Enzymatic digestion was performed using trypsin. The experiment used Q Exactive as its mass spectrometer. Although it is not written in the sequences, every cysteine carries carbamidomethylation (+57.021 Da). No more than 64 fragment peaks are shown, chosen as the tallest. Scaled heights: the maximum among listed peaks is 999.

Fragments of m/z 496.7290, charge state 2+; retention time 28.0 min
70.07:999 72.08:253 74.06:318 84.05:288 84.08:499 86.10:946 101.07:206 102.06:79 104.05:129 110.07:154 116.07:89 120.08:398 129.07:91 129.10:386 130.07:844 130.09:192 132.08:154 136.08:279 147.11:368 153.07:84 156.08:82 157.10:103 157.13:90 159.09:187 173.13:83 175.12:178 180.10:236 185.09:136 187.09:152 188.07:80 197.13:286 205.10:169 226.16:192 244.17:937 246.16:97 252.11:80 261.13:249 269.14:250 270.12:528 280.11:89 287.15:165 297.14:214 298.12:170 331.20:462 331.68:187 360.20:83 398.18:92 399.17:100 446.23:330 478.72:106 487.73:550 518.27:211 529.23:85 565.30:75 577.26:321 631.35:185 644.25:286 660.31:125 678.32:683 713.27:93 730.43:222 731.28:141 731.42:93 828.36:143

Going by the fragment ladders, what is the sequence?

Since the precursor at m/z 496.7290 has charge 2+, its neutral mass is 991.443 Da.

y series, C-terminal residue first, counted from water plus a proton (19.018):
y1 147.11: +128.09 = K
y2 244.17: +97.06 = P
y3 331.20: +87.03 = S
y4 446.23: +115.03 = D
y5 577.26: +131.03 = M
y6 678.32: +101.06 = T
Whole peptide (MH+) minus the last y ion: 314.13 = a gap (could be Q + W, in either order)

Together the steps give (314.13 Da)TMDSPK, with each open stretch written as its mass.

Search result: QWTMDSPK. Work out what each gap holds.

- QW: calculated 314.138, observed 314.13
The whole peptide comes to 991.443 Da, against 991.443 measured.

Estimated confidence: 0.99
Peak assignments:
y1	147.11
y2	244.17
y3	331.20
y4	446.23
y5	577.26
y6	678.32
y1-H2O	129.10
y1-NH3	130.09
y2-H2O	226.16
y6-H2O	660.31
b2-H2O	297.14
b2-NH3	298.12
b3-H2O	398.18
b3-NH3	399.17
b4-H2O	529.23
b5-H2O	644.25
b6-H2O	731.28
a1	101.07
a2	287.15
precursor-H2O++	487.73
int(SP-CO)	157.10
int(SP)	185.09
immonium P	70.07
immonium T	74.06
immonium Q-NH3	84.05
immonium K-NH3	84.08
immonium M	104.05
immonium W	159.09